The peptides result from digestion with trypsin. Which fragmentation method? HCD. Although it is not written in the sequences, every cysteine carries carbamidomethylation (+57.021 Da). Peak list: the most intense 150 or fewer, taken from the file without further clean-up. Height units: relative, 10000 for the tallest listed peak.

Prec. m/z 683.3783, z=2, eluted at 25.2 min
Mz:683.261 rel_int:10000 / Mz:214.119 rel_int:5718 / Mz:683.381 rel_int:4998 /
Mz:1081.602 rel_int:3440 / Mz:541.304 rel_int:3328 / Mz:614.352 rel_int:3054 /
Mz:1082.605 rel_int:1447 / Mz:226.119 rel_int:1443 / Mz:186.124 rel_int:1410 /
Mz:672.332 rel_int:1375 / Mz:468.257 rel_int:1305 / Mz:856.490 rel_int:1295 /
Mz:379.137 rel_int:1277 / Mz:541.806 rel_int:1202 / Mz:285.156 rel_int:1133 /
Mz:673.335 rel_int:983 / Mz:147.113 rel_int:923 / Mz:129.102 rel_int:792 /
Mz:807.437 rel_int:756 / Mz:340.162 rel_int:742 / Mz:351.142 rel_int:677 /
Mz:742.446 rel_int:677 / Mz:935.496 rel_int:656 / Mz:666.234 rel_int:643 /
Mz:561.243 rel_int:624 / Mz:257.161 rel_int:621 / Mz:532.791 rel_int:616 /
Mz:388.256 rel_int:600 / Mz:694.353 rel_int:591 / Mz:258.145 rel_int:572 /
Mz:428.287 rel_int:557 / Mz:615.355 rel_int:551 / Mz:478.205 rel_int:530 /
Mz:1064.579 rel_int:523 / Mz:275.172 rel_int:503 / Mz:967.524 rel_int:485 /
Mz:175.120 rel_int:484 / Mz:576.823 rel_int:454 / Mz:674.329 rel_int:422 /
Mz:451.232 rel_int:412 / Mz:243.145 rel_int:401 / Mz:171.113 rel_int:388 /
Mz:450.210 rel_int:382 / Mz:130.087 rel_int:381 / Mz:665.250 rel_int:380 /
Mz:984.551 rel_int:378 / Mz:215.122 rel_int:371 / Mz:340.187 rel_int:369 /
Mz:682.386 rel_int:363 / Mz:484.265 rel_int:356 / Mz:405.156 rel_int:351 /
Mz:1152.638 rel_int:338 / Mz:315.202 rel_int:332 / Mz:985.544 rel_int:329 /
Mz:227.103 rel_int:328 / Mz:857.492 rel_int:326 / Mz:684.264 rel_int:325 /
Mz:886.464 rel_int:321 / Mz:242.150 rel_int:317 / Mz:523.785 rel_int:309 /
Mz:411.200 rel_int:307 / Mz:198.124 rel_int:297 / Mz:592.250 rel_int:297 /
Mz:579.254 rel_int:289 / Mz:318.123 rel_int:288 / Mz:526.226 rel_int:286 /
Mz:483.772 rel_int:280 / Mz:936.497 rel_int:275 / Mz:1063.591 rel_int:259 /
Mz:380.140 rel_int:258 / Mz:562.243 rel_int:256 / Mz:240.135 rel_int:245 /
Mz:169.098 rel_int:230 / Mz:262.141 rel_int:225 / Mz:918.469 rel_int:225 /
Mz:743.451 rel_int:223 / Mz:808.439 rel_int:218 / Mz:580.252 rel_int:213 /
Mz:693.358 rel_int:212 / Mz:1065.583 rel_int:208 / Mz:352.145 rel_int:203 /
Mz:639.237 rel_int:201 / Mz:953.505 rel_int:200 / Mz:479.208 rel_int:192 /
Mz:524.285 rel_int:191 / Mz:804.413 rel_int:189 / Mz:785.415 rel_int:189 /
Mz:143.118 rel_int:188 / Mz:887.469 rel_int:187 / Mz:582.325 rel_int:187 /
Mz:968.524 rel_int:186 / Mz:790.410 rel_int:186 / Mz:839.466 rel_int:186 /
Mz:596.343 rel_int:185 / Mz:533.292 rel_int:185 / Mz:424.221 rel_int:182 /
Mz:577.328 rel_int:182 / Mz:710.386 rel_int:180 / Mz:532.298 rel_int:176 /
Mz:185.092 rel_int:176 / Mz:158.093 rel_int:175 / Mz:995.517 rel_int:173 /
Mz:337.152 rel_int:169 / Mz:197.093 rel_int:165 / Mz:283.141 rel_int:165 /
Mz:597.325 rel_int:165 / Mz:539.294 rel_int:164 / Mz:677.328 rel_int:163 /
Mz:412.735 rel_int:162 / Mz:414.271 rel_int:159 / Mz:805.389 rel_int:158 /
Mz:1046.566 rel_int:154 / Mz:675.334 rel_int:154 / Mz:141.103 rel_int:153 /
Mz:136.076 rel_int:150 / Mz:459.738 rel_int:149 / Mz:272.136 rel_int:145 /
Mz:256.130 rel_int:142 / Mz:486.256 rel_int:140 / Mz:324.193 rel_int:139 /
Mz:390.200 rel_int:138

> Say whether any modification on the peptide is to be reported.
Yep: carbamylation on the N-terminus.

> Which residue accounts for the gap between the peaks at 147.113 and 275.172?
Here the gap is 128.059, a match for glutamine (Q) with its residue mass of 128.059.

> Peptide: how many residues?
Length: 12 residues.

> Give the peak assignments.
129.102 (y1-H2O+), 130.087 (y1-NH3+), 141.103 (internal-AP-CO), 147.113 (y1+), 169.098 (internal-AP), 186.124 (a2+), 198.124 (internal-PQ-CO), 214.119 (b2+), 215.122 (b2+ isotope), 226.119 (internal-PQ), 227.103 (internal-PE), 242.150 (internal-LQ), 243.145 (internal-NK), 257.161 (a3+), 258.145 (y2-NH3+), 275.172 (y2+), 285.156 (b3+), 340.162 (internal-PQN), 340.187 (internal-PEL), 388.256 (y3+), 411.200 (internal-APQN), 468.257 (internal-PQNK), 483.772 (y8-H2O++), 484.265 (y8-NH3++), 532.298 (y9-H2O++), 532.791 (y9-NH3++), 533.292 (y9-NH3++ isotope), 541.304 (y9++), 541.806 (y9++ isotope), 576.823 (y10++), 577.328 (y10++ isotope), 596.343 (y5-H2O+), 597.325 (y5-NH3+), 614.352 (y5+), 615.355 (y5+ isotope), 683.381 (prec++), 694.353 (internal-PQNKPE), 742.446 (y6+), 743.451 (y6+ isotope), 839.466 (y7-NH3+), 856.490 (y7+), 857.492 (y7+ isotope), 967.524 (y8-NH3+), 968.524 (y8-NH3+ isotope), 984.551 (y8+), 1063.591 (y9-H2O+), 1064.579 (y9-NH3+), 1065.583 (y9-NH3+ isotope), 1081.602 (y9+), 1082.605 (y9+ isotope), 1152.638 (y10+)

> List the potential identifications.
[Carbamyl]-GLAPQNKPELQK
Estimated confidence: 99%